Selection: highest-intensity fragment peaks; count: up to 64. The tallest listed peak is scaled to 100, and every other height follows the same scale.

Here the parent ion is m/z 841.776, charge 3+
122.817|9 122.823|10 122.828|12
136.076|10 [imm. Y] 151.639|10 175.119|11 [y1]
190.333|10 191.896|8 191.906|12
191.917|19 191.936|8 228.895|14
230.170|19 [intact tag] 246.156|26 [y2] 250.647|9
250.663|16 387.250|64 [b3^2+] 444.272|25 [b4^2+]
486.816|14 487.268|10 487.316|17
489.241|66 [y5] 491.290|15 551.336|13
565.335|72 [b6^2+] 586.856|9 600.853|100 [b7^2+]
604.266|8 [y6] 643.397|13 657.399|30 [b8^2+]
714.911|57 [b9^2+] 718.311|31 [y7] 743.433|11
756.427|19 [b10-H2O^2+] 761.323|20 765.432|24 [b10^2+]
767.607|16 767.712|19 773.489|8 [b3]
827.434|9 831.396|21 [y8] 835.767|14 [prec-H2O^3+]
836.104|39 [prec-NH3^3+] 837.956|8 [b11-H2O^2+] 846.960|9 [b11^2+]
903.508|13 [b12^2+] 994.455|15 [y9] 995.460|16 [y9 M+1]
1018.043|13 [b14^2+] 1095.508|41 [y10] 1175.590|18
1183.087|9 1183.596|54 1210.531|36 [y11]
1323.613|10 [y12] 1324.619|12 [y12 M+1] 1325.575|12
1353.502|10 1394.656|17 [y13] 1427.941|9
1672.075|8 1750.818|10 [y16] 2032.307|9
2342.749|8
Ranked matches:
  [TMT6plex]-AK[TMT6plex]DNLEAIDTYLNDGGEAR [99%]
Modified residues: a TMT 6/10/11-plex tag on the N-terminus and a TMT 6/10/11-plex tag on K2; Formula: C102[13C]8H177N27[15N]2O38; Bond coverage: 13 of 18; Neutral mass: 2522.306 Da; Order not fixed by the main ion series: A1-D3, L5-E6, G15-E17

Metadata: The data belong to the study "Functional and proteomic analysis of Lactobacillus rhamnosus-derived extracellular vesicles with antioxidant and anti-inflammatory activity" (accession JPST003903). The biological material was derived from Lacticaseibacillus rhamnosus. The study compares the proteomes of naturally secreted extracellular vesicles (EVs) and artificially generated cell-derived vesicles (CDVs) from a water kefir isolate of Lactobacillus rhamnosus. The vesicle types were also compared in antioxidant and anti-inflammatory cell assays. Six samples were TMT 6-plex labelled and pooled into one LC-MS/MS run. Experimental condition: strain: BS-Pro-8 (KCTC 15876BP); material: bacterial vesicles (extracellular vesicles and cell-derived vesicles, pooled); method: TMT 6-plex, nano-LC C18, Orbitrap Exploris 480; tmt channels: extracellular vesicles and cell-derived vesicles. Protease used: trypsin. Fragmentation method: HCD.